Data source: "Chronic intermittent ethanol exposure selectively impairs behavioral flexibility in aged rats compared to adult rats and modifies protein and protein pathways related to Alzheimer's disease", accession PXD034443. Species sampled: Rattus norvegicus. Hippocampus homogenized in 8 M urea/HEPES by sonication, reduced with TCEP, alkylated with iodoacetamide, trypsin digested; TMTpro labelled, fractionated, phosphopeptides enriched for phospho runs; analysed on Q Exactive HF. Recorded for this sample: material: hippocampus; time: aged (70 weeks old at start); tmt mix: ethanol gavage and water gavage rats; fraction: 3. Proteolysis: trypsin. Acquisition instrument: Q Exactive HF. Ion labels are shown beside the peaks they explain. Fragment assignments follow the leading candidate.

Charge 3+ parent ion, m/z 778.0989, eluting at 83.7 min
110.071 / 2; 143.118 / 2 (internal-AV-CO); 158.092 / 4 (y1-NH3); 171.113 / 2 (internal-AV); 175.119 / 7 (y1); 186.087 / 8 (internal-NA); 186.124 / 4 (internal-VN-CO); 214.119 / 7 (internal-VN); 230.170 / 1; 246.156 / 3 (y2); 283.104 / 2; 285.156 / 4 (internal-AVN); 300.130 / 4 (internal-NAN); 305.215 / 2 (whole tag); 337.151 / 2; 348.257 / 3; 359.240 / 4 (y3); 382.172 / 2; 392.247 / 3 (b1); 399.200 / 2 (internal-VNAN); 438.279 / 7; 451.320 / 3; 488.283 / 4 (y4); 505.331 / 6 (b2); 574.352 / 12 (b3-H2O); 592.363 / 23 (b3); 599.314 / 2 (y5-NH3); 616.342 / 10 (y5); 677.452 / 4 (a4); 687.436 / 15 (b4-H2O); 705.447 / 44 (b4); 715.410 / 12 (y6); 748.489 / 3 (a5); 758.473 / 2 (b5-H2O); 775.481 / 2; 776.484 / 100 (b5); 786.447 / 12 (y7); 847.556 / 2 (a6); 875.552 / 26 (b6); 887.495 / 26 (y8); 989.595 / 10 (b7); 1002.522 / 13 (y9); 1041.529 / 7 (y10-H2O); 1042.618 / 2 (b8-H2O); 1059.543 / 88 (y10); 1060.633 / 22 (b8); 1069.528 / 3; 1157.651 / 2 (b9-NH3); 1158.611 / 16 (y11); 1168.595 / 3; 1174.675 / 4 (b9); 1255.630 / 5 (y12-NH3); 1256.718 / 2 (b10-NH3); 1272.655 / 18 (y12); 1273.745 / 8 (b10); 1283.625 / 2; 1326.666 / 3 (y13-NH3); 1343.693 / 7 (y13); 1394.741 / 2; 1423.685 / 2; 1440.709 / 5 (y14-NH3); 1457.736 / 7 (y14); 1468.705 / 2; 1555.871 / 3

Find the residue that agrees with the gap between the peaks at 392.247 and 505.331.
That is a gap of 113.084, so it matches leucine or isoleucine (L/I) (residue mass 113.084).

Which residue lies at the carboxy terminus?
Arginine, R.

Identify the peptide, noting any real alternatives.
(+304.21)-SLSLAVNANVGDTAVQELAR, firm, 99%

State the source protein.
F-box/LRR-repeat protein 15 (Fbxl15, D4ABB4), residues 197 to 216.